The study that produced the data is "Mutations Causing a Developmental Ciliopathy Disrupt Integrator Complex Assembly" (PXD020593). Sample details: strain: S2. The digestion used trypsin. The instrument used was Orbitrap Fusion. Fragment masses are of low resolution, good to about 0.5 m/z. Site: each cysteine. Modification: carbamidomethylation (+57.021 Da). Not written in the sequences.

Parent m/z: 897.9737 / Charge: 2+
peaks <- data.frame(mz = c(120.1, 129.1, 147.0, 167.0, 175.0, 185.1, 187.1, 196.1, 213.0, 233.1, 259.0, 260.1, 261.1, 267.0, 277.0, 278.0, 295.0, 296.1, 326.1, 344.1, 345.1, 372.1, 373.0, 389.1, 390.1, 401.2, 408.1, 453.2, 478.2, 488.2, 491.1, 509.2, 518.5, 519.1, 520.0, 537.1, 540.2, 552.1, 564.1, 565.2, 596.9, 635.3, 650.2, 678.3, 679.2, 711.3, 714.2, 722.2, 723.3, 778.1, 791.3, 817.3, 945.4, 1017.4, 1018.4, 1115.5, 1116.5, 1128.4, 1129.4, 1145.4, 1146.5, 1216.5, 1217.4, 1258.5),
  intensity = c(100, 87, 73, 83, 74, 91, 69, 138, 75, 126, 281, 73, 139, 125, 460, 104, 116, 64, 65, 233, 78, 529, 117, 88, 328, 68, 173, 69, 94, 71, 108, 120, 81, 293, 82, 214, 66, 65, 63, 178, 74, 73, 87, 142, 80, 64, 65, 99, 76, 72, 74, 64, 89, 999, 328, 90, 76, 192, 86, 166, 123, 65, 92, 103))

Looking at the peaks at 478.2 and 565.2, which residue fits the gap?
gap=87.0; residue=serine (S); residue mass=87.0

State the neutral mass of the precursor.
Neutral mass: 1793.933 Da; formula: (m/z − 1.00728) × 2.

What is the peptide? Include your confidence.
EM[Oxidation]IFLQPEILSTVMK
Certainty: firm

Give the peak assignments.
147.0	y1
278.0	y2
478.2	y4
565.2	y5
678.3	y6
791.3	y7
1017.4	y9
1145.4	y10
1258.5	y11
277.0	b2
390.1	b3
537.1	b4
650.2	b5
778.1	b6
261.1	y2-NH3
1128.4	y10-NH3
259.0	b2-H2O
372.1	b3-H2O
519.1	b4-H2O
509.2	a4 or y9²⁺
120.1	F immonium
373.0	b3-H2O+i
520.0	b4-H2O+i
679.2	y6+i
1018.4	y9+i
1129.4	y10-NH3+i
1146.5	y10+i

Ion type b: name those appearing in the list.
b2, b3, b4, b5 and b6.

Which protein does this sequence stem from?
Integrator complex subunit 1 (IntS1, Q9W1C5, Drosophila melanogaster), residues 406 to 420.

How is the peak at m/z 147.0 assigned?
The peak at m/z 147.0 belongs to y1, i.e. the last residue (K), charge 1+.

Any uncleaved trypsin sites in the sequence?
No site was missed.